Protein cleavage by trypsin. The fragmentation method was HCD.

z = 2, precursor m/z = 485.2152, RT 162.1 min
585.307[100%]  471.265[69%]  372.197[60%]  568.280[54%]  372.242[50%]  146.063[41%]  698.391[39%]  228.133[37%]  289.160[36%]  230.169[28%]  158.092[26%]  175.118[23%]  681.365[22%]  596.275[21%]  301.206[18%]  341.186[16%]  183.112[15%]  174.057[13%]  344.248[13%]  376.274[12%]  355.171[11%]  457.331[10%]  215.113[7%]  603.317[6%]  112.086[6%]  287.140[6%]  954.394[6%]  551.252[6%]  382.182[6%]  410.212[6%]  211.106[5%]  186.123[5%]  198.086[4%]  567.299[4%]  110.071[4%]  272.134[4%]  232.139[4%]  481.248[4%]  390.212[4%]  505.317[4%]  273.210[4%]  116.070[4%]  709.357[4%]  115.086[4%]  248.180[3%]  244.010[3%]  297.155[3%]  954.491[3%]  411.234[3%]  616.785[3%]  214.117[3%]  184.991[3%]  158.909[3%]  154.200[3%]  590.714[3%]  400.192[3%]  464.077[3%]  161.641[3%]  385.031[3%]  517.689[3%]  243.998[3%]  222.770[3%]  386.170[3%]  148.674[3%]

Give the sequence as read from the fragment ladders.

Precursor record: m/z 485.2152 | charge 2+ | neutral mass 968.416 Da.

y-ion series, C-terminus onward, starting at 19.018 (water plus a proton):
y1 175.118: +156.100 = R
y2 232.139: +57.021 = G
y3 289.160: +57.021 = G
From the end of the y ladder to the whole peptide (MH+): 680.26 = an open gap

b series read N-terminus first; origin at a proton (1.007):
b1 174.057: +173.050 = M with the terminal +42.01
b2 287.140: +113.083 = L/I

Across the two ladders, b 287.140 to the complement of y 289.160: 394.13 = an open gap

Putting the steps together: [Acetyl]-ML(394.13 Da)GGR. This is not a full sequence. L is written for L/I.

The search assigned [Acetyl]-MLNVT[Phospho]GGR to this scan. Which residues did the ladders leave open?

NVT[Phospho] accounts for the 394.13 gap (calc. 394.125).
Whole peptide: calculated 968.415 Da, measured 968.416.

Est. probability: 99%
Peaks accounted for:
585.307: y6-H3PO4
471.265: y5-H3PO4
372.197: y4-H3PO4
146.063: a1
698.391: y7-H3PO4
228.133: internal LN
289.160: y3
158.092: y1-NH3
175.118: y1
174.057: b1
215.113: y2-NH3
112.086: R-NH3 immonium
287.140: b2
186.123: internal NV-CO
272.134: y3-NH3
232.139: y2
214.117: internal NV